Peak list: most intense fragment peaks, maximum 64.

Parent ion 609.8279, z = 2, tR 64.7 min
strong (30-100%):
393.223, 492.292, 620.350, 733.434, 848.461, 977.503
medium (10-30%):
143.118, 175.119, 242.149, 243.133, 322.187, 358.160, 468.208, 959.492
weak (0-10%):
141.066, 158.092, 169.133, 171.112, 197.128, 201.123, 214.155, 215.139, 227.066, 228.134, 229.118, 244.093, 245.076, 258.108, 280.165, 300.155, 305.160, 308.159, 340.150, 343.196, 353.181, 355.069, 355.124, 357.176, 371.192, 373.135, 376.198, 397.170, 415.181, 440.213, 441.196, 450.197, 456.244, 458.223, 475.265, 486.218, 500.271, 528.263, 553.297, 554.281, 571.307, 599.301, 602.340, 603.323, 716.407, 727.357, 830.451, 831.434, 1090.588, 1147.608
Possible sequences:
1. QIEVYKSHSK (0.90)
Modified residues: none
Elemental formula: C54H87N15O17
Precursor mass error: +0.7 ppm
Explained intensity: 21%
Cleavages seen: 3 of 9
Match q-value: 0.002
Order not fixed by the main ion series: V4-K10
Peak identities: 214.155 is a(2), 242.149 is b(2), 343.196 is a(3), 353.181 is b(3)-H2O, 371.192 is b(3), 528.263 is b(9)-NH3++, 959.492 is y(8)-H2O, 977.503 is y(8), 1090.588 is y(9)

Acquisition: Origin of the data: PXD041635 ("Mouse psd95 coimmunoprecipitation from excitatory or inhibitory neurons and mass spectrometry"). Sample species: Mus musculus. The study identifies PSD95-associated proteins in excitatory versus inhibitory neurons of mouse brain. A Cre-dependent PSD95-GFP knock-in was expressed in CaMKII-positive excitatory or vGAT-positive inhibitory neurons, and PSD95 complexes were pulled down with a GFP nanobody for proteomic analysis. Experimental condition: genotype: PSD95-GFP knock-in, Cre in CaMKII excitatory neurons; neuron type: excitatory; extract: GFP nanobody pull-down of PSD95 complexes. Peptides were generated by digestion with trypsin. MS instrument: LTQ | fragmentation: HCD.